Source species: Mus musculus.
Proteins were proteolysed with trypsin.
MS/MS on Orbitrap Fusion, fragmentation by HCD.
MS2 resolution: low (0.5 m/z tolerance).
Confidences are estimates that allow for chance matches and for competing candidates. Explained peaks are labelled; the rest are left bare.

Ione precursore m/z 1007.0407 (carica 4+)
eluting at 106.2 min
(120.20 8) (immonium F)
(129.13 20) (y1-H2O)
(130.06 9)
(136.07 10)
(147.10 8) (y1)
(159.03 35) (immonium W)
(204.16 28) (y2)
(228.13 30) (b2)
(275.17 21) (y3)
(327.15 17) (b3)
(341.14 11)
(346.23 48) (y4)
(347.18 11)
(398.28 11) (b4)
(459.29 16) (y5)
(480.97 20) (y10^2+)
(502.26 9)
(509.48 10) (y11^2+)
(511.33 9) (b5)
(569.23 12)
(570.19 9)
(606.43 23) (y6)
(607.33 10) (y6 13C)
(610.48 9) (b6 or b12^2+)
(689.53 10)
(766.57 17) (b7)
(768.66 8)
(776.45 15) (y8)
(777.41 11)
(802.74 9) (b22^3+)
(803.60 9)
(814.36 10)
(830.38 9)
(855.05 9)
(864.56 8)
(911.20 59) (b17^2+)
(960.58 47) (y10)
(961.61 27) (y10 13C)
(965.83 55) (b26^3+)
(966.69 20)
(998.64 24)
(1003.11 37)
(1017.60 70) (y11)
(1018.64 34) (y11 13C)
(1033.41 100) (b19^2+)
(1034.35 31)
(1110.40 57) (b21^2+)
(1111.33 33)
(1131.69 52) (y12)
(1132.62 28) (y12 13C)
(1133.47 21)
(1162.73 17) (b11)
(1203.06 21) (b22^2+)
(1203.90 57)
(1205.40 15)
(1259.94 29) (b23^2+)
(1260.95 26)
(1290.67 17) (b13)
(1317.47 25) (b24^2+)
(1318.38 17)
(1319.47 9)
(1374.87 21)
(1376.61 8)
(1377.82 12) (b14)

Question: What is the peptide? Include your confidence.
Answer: {"LNVAIVRPSIVGASWKEPFPGWIDNFNGPSGLFIAAGK": 0.99}